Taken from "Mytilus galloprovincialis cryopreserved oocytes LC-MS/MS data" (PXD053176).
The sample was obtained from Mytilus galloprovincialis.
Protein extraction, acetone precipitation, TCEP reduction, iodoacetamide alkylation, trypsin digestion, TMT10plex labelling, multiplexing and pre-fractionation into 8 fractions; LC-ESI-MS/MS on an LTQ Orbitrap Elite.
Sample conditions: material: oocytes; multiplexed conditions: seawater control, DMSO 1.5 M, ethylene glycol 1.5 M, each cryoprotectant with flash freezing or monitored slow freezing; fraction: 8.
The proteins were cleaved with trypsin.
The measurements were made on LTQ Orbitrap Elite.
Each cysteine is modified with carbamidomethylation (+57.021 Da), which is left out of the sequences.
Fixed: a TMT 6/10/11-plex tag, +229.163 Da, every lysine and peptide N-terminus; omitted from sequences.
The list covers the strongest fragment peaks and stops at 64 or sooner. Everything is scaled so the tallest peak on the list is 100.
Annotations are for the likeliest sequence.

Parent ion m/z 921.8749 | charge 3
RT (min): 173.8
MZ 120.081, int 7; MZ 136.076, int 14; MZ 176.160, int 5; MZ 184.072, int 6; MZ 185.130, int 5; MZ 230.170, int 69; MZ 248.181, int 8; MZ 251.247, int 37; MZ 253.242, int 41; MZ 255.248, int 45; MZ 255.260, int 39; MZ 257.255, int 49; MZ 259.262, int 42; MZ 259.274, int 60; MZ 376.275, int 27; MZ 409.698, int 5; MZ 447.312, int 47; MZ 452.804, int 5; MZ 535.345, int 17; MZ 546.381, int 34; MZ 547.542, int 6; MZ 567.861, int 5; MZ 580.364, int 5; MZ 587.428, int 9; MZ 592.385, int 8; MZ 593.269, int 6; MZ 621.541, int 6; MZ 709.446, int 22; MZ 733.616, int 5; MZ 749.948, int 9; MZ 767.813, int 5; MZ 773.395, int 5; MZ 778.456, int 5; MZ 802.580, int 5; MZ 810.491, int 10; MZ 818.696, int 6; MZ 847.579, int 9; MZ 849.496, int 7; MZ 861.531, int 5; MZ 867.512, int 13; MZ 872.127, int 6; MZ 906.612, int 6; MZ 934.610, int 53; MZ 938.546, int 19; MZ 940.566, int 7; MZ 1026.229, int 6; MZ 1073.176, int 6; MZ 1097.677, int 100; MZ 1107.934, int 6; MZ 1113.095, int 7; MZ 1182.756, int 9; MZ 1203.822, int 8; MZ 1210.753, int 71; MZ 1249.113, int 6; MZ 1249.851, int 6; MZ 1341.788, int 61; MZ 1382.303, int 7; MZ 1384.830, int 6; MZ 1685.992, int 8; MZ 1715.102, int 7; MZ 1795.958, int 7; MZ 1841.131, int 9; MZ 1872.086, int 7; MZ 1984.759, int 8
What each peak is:
ion	m/z
Imm-F	120.081
Imm-Y	136.076
int(AL)	185.130
intact tag	230.170
y1	376.275
y2	447.312
y3	546.381
b1	587.428
y4	709.446
y5	810.491
b3	847.579
y6-H2O	849.496
y6	867.512
a4	906.612
b4	934.610
y7	938.546
b5	1097.677
a6	1182.756
b6	1210.753
b7	1341.788
precursor²⁺	1382.303
Peptide candidates:
* KLFSYLMVGSGALAGTYVAK	very high
Formula: C121[13C]12H214N25[15N]3O32S
Calculated monoisotopic mass: 2762.6013 Da
Precursor error: +0.6 ppm
Intensity explained: 52%
Bonds covered: 13 of 19
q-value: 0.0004